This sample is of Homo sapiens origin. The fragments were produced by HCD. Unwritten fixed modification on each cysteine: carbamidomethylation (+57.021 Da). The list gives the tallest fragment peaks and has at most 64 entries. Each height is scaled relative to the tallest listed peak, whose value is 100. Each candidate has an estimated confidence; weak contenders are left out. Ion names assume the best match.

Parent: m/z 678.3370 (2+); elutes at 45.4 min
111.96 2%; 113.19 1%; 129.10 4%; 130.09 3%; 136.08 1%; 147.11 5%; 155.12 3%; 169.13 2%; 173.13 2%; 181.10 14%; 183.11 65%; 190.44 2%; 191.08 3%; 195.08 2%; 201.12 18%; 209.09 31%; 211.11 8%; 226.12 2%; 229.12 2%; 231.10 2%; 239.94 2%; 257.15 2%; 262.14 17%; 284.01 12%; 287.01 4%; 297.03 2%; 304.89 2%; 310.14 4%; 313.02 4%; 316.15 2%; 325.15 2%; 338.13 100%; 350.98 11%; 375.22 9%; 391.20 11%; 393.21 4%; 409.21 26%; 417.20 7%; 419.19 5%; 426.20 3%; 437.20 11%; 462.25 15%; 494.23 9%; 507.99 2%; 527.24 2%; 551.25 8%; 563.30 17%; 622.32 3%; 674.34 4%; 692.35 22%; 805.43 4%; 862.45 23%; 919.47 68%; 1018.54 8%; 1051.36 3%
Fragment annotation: 338.13: b3; 919.47: y9; 183.11: SL-H2O internal; 209.09: b2; 409.21: a4; 862.45: y8; 692.35: y6; 201.12: SL internal; 563.30: y5; 262.14: y2; 462.25: y4; 181.10: a2; 437.20: b4; 375.22: y3; 494.23: b5; 1018.54: y10; 551.25: b6; 211.11: EV-H2O internal; 417.20: TSLD internal; 147.11: y1; 419.19: b4-H2O; 310.14: a3; 129.10: y1-H2O; 674.34: y6-H2O; 805.43: y7; 130.09: y1-NH3; 191.08: b2-H2O; 229.12: EV internal; 316.15: SLD internal; 231.10: ET internal; 173.13: SL-CO internal
Candidate sequences:
1. (pyro)-QPEVGGLETSLDK | 0.99
Calculated monoisotopic mass: 1354.6616 Da; Explained intensity: 86%; Protein match: Intercellular adhesion molecule 2 (ICAM2, P13598); Position in protein: 54-66; Order not fixed by the main ion series: Q1-P2